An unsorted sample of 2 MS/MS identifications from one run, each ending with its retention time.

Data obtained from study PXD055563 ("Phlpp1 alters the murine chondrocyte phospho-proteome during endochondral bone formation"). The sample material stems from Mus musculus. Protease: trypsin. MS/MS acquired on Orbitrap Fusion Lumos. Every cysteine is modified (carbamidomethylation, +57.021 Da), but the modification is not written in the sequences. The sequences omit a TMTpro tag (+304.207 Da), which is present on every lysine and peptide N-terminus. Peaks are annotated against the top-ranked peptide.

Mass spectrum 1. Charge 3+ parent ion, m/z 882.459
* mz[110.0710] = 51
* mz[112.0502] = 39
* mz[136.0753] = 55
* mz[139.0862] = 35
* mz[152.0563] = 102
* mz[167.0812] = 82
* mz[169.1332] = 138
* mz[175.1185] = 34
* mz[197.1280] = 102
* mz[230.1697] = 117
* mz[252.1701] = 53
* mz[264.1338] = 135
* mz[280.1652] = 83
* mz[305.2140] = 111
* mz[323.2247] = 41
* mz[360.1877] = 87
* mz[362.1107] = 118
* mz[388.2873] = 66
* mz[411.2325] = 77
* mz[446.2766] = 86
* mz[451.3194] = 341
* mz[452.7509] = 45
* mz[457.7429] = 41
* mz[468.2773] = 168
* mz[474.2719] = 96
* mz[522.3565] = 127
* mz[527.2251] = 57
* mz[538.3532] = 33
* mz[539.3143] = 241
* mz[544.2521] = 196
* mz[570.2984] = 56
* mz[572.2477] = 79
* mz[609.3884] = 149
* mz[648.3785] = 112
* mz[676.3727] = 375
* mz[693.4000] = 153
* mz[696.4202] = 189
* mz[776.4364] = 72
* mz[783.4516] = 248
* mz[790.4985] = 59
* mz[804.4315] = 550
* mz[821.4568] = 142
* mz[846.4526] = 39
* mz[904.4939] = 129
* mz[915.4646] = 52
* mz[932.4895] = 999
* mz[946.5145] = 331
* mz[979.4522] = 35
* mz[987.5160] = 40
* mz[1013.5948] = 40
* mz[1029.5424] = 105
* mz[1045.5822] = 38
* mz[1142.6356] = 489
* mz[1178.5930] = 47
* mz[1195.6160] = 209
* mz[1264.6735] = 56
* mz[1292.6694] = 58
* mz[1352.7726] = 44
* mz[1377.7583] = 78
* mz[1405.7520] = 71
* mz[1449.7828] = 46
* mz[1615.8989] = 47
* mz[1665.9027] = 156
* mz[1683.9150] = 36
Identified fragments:
y1 +K: 451.32
y2 +A: 522.36
y3 +S: 609.39
y4 +S: 696.42
y5 +S: 783.45
y6 +Y: 946.51
y7 +V: 1045.58
y8 +P: 1142.64
y10 +PL: 1352.77
b1 +Y: 468.28
b2 +A: 539.31
b3 +H: 676.37
b4 +Q: 804.43
b5 +Q: 932.49
b6 +P: 1029.54
y13-H3PO4: 1615.90
b5-NH3: 915.46
b5-H2O++: 457.74
b8-H3PO4: 1195.62
b9-H3PO4: 1292.67
b10-H3PO4: 1405.75
a3: 648.38
a4: 776.44
a5: 904.49
PV-CO internal: 169.13
PV internal: 197.13
PPS(ph) internal: 362.11
PPS(ph)PL internal: 572.25
immonium H: 110.07
immonium Y: 136.08
whole tag: 305.21
Plausible peptides:
* YAHQQPPS(ph)PLPVYSSSAK - almost certain
Recorded at 72.6 min

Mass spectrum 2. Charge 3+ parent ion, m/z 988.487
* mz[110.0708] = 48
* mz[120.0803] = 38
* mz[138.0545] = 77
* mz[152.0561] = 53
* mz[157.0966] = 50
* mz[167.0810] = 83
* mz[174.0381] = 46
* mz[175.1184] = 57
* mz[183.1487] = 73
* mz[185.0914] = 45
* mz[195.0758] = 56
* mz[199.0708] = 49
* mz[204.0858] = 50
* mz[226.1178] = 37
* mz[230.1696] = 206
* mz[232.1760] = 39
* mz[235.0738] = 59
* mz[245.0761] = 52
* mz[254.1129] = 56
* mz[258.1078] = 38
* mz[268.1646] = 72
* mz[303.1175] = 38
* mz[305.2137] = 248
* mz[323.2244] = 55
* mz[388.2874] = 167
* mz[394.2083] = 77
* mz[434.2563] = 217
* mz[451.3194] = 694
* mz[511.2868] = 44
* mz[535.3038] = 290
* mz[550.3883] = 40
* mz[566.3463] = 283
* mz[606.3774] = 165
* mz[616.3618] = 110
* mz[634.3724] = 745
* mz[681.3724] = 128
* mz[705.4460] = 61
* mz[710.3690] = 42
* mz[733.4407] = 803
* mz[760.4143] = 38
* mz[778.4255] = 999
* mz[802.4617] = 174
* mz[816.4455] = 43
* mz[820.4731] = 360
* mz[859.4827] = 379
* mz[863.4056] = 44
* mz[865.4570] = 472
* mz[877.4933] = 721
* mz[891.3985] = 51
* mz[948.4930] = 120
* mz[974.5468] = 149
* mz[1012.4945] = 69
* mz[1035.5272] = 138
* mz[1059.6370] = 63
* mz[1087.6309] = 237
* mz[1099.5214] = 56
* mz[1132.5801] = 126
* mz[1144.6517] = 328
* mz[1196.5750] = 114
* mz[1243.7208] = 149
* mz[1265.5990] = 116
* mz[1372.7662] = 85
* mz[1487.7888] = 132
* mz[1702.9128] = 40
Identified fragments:
y1 +K: 451.32
y2 +D: 566.35
y3 +D: 681.37
y4 +P: 778.43
y5 +S: 865.46
y6 +M(ox): 1012.49
y7 +S: 1099.52
y8 +P: 1196.58
y21++: 1265.60
b1 +E: 434.26
b2 +T: 535.30
b3 +V: 634.37
b4 +V: 733.44
b5 +S: 820.47
b6 +G: 877.49
b7 +P: 974.55
b8 +L: 1087.63
b9 +G: 1144.65
b10 +V: 1243.72
b11 +E: 1372.77
b12 +D: 1487.79
y4-H2O: 760.41
y6-CH4SO: 948.49
y7-CH4SO: 1035.53
y8-CH4SO: 1132.58
b3-H2O: 616.36
b5-H2O: 802.46
b6-H2O: 859.48
a3: 606.38
a4: 705.45
a8: 1059.64
GV internal: 157.10
PS-H2O internal: 167.08
PS internal: 185.09
SM(ox) internal: 235.07
ED internal: 245.08
GPL internal: 268.16
whole tag: 305.21
Plausible peptides:
* ETVVSGPLGVEDIS(ph)PSM(ox)SPDDK - almost certain
Recorded at 94.5 min